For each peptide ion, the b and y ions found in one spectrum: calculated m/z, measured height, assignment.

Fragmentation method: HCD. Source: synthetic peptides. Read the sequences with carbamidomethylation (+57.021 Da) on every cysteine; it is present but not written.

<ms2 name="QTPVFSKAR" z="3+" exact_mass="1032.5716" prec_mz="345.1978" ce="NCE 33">
<mass>175.119 187.629 230.114 231.145 246.156 304.679 354.214 374.251 402.740 461.283 573.303 608.352 707.420 804.473</mass>
<ab>35 1 3 5 33 16 8 21 9 78 1 100 32 2</ab>
<ann>"y(1)" "y(3)++" "b(2)" "y(4)++" "y(2)" "y(5)++" "y(6)++" "y(3)" "y(7)++" "y(4)" "b(5)" "y(5)" "y(6)" "y(7)"</ann>
</ms2>

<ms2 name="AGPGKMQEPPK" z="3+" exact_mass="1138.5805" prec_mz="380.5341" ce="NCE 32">
<mass>129.066 147.113 171.113 244.166 341.218 429.231 457.742 470.261 506.268 534.779 542.276 598.320 729.360 857.455 914.476</mass>
<ab>24 14 2 44 100 5 27 6 16 7 6 6 26 3 12</ab>
<ann>"b(2)" "y(1)" "y(3)++" "y(2)" "y(3)" "y(7)++" "y(8)++" "y(4)" "y(9)++" "y(10)++" "b(6)" "y(5)" "y(6)" "y(7)" "y(8)"</ann>
</ms2>

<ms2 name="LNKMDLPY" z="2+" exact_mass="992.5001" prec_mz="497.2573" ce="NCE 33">
<mass>182.081 228.134 279.134 356.229 392.218 406.720 487.270 602.297 715.381 766.380 880.423</mass>
<ab>14 4 100 4 2 2 5 28 24 6 6</ab>
<ann>"y(1)" "b(2)" "y(2)" "b(3)" "y(3)" "b(7)++" "b(4)" "b(5)" "b(6)" "y(6)" "y(7)"</ann>
</ms2>

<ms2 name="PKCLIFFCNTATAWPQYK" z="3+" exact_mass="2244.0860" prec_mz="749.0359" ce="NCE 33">
<mass>147.113 226.155 268.147 310.176 361.187 386.186 438.235 499.270 535.287 590.786 612.354 641.310 721.367 759.422 792.404 893.452 906.491 964.489 1065.536 1066.521 1179.579 1180.564 1339.610</mass>
<ab>5 11 1 17 2 7 4 10 100 2 15 1 20 11 12 23 7 15 5 5 3 4 1</ab>
<ann>"y(1)" "b(2)" "y(4)++" "y(2)" "y(5)++" "b(3)" "y(3)" "b(4)" "y(4)" "b(9)++" "b(5)" "b(10)++" "y(5)" "b(6)" "y(6)" "y(7)" "b(7)" "y(8)" "y(9)" "b(8)" "y(10)" "b(9)" "y(11)"</ann>
</ms2>

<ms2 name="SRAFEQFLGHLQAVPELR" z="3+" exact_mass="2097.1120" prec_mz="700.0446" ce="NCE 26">
<mass>244.140 288.203 463.277 514.298 531.806 560.317 587.294 591.289 613.367 616.859 643.836 684.404 690.393 707.865 719.347 743.383 754.423 792.918 812.462 818.944 866.416 892.478 905.965 925.547 927.997 979.500 1036.521 1062.605 1119.627 1173.580</mass>
<ab>4 85 5 59 24 14 100 10 24 9 68 54 5 67 8 58 5 66 87 4 23 5 61 49 11 18 35 3 10 10</ab>
<ann>"b(2)" "y(2)" "y(8)++" "y(4)" "y(9)++" "y(10)++" "b(10)++" "b(5)" "y(5)" "y(11)++" "b(11)++" "y(6)" "y(12)++" "b(12)++" "b(6)" "b(13)++" "y(13)++" "b(14)++" "y(7)" "y(14)++" "b(7)" "y(15)++" "b(16)++" "y(8)" "y(16)++" "b(8)" "b(9)" "y(9)" "y(10)" "b(10)"</ann>
</ms2>

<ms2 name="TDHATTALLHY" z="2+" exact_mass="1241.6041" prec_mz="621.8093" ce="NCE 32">
<mass>182.081 217.082 319.140 349.659 354.141 425.178 432.224 513.772 526.226 531.272 545.308 571.285 616.345 627.273 698.310 717.393 811.394 818.441 889.478 924.479 1026.537</mass>
<ab>15 4 100 2 47 22 15 34 9 8 5 4 4 8 29 7 49 26 25 24 4</ab>
<ann>"y(1)" "b(2)" "y(2)" "b(7)++" "b(3)" "b(4)" "y(3)" "y(9)++" "b(5)" "b(10)++" "y(4)" "y(10)++" "y(5)" "b(6)" "b(7)" "y(6)" "b(8)" "y(7)" "y(8)" "b(9)" "y(9)"</ann>
</ms2>

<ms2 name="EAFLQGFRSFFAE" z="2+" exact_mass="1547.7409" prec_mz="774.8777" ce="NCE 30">
<mass>148.060 201.087 219.098 348.155 366.166 461.239 513.234 518.764 544.762 589.298 592.298 601.304 646.320 665.833 756.367 903.436 949.489 960.457 1036.521 1088.516 1183.589 1201.600 1330.658 1348.668 1401.695</mass>
<ab>47 90 57 100 13 13 1 5 2 4 3 3 2 2 17 12 7 97 6 72 22 36 15 9 4</ab>
<ann>"y(1)" "b(2)" "y(2)" "b(3)" "y(3)" "b(4)" "y(4)" "b(9)++" "y(9)++" "b(5)" "b(10)++" "y(10)++" "b(6)" "b(11)++" "y(6)" "y(7)" "b(8)" "y(8)" "b(9)" "y(9)" "b(10)" "y(10)" "b(11)" "y(11)" "b(12)"</ann>
</ms2>

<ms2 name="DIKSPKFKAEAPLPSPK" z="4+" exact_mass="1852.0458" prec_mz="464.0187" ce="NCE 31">
<mass>147.113 214.629 229.118 244.166 319.697 331.198 339.203 357.213 405.896 428.250 438.247 444.245 475.942 508.300 541.334 542.319 572.822 592.837 608.340 638.387 656.867 669.393 705.411 709.424 713.409 748.927</mass>
<ab>6 26 8 71 8 18 2 5 9 100 60 10 2 3 7 6 3 1 45 11 6 1 2 1 4 1</ab>
<ann>"y(1)" "y(4)++" "b(2)" "y(2)" "y(6)++" "y(3)" "b(9)+++" "b(3)" "b(11)+++" "y(4)" "b(12)+++" "b(4)" "b(13)+++" "b(9)++" "y(5)" "y(15)+++" "b(10)++" "y(11)++" "b(11)++" "y(6)" "b(12)++" "b(6)" "y(13)++" "y(7)" "b(13)++" "y(14)++"</ann>
</ms2>

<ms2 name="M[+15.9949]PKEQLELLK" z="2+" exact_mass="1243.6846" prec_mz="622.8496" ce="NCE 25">
<mass>147.113 245.095 260.197 372.191 373.190 373.281 436.713 436.758 493.255 500.806 502.233 502.324 549.332 549.797 615.408 630.292 743.376 743.466 872.418 872.509 985.502 1000.604 1097.656 1098.586</mass>
<ab>41 14 29 2 6 20 15 3 32 100 5 7 22 6 6 3 3 10 17 34 23 19 6 16</ab>
<ann>"y(1)" "b(2)" "y(2)" "b(6)++" "b(3)" "y(3)" "b(7)++" "y(7)++" "b(8)++" "y(8)++" "b(4)" "y(4)" "y(9)++" "b(9)++" "y(5)" "b(5)" "b(6)" "y(6)" "b(7)" "y(7)" "b(8)" "y(8)" "y(9)" "b(9)"</ann>
</ms2>

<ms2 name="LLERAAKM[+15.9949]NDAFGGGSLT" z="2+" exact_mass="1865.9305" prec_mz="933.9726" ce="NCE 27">
<mass>120.066 227.175 233.150 356.218 377.203 434.225 491.246 512.319 522.287 579.800 583.356 615.319 638.314 654.393 688.853 709.352 717.364 745.875 756.367 774.385 782.488 817.901 820.888 874.443 877.431 929.524 938.421 1043.567 1085.457 1158.594 1213.552 1229.631 1355.626 1376.699 1433.721 1490.742 1547.763 1634.796</mass>
<ab>2 13 12 3 3 4 33 24 2 10 17 9 29 69 18 22 15 14 12 24 52 79 9 100 3 16 4 10 6 36 8 27 2 37 8 3 4 2</ab>
<ann>"y(1)" "b(2)" "y(2)" "b(3)" "y(4)" "y(5)" "y(6)" "b(4)" "b(9)++" "b(10)++" "b(5)" "b(11)++" "y(7)" "b(6)" "b(12)++" "y(8)" "b(13)++" "b(14)++" "y(15)++" "b(15)++" "b(7)" "b(16)++" "y(16)++" "b(17)++" "y(17)++" "b(8)" "y(10)" "b(9)" "y(11)" "b(10)" "y(12)" "b(11)" "y(14)" "b(12)" "b(13)" "b(14)" "b(15)" "b(16)"</ann>
</ms2>

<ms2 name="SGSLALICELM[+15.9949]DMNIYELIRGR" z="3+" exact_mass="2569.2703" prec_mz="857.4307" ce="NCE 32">
<mass>145.061 175.119 232.093 232.140 345.177 416.214 529.298 567.325 614.410 632.845 820.418 884.940 906.516 964.955 1021.497 1078.039 1113.558 1133.643</mass>
<ab>31 81 89 39 36 100 56 22 33 31 42 25 19 89 83 78 61 17</ab>
<ann>"b(2)" "y(1)" "b(3)" "y(2)" "b(4)" "b(5)" "b(6)" "y(9)++" "y(5)" "y(10)++" "y(13)++" "y(14)++" "y(7)" "y(15)++" "y(16)++" "y(17)++" "y(18)++" "y(9)"</ann>
</ms2>

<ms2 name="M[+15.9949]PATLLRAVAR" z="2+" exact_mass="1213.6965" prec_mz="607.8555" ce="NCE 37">
<mass>175.119 245.095 246.156 316.133 343.227 345.224 399.769 416.262 435.747 450.293 485.811 534.338 572.363 685.447 798.531 870.487 899.578 969.555 970.616 1040.592 1067.668</mass>
<ab>100 11 9 8 2 6 8 22 2 6 4 52 2 4 4 2 5 2 3 7 2</ab>
<ann>"y(1)" "b(2)" "y(2)" "b(3)" "y(6)++" "y(3)" "y(7)++" "y(4)" "b(8)++" "y(8)++" "y(9)++" "y(10)++" "y(5)" "y(6)" "y(7)" "b(8)" "y(8)" "b(9)" "y(9)" "b(10)" "y(10)"</ann>
</ms2>